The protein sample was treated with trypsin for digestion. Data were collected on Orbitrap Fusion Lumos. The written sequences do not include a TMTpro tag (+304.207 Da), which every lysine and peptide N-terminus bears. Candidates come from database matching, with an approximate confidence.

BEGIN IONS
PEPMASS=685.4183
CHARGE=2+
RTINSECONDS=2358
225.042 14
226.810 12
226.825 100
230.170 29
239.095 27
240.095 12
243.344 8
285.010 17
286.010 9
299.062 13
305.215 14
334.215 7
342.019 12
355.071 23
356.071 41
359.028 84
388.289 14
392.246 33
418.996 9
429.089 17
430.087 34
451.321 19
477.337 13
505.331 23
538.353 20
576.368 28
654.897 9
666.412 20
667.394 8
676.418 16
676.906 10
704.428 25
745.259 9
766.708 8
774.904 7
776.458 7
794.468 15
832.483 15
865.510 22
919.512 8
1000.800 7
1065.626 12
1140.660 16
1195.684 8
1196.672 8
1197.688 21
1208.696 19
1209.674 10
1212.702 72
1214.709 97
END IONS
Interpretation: SIAQQSK
Match probability: 0.99
Theoretical neutral mass: 1368.8222 Da
Backbone bonds with an ion: 6 of 6
Observed mass: 1368.822 Da
Order not shown by the fragments: none
Ion assignments: 392.25 b1 | 576.37 b3 | 704.43 b4 | 505.33 b2 | 865.51 y5 | 538.35 y2 | 666.41 y3 | 451.32 y1 | 676.42 prec-H2O^2 | 794.47 y4 | 832.48 b5 | 305.22 intact tag | 477.34 a2 | 676.91 prec-NH3^2 | 919.51 b6 | 776.46 y4-H2O